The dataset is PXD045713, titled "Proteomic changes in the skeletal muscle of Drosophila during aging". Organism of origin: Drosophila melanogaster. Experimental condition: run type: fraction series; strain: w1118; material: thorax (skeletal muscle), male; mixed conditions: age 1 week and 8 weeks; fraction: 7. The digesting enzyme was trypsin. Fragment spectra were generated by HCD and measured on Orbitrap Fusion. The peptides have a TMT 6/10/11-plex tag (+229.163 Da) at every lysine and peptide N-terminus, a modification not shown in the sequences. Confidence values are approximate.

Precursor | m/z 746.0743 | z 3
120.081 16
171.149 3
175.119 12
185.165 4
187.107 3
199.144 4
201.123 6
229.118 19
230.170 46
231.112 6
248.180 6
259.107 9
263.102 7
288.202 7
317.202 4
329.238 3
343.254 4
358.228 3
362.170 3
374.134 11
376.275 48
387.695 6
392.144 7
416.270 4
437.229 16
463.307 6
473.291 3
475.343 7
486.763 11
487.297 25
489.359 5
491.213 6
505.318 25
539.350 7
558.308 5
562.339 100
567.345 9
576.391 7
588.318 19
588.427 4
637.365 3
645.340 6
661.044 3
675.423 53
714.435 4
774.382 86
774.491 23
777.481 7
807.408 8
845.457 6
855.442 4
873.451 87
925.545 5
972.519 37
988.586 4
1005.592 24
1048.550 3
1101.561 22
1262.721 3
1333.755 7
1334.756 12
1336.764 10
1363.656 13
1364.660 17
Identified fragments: 562.339 -> y3 | 873.451 -> b7 | 774.382 -> b6 | 675.423 -> y4 | 376.275 -> y1 | 230.170 -> cleaved tag | 972.519 -> b8 | 505.318 -> y2 | 774.491 -> y5 | 1101.561 -> b9 | 229.118 -> EV internal | 588.318 -> b4 | 1364.660 -> b11 13C | 120.081 -> imm F | 1363.656 -> b11 | 374.134 -> EFD-H2O internal | 263.102 -> FD internal | 392.144 -> EFD internal | 645.340 -> b5 | 491.213 -> VEFD internal | 201.123 -> EV-CO internal | 845.457 -> a7 | 416.270 -> b2 | 317.202 -> b1 | 855.442 -> b7-H2O | 988.586 -> y7 | 199.144 -> VV internal | 362.170 -> FDV internal | 171.149 -> VV-CO internal | 473.291 -> b3
Top hit: SVGDGEVVEFDVVIGEK (confidence 99%)
PTMs: only the fixed ones | Molecular formula: C94[13C]8H164N20[15N]2O33 | Theoretical neutral mass: 2235.2040 Da | Mass error: -1.3 ppm | Share of listed intensity explained: 73% | Bond coverage: 16 of 16 | Source protein: Y-box protein (yps, O46173) | Protein positions: 105-121 | Organism: Drosophila melanogaster | Observed mass: 2235.201 Da | Order not shown by the fragments: none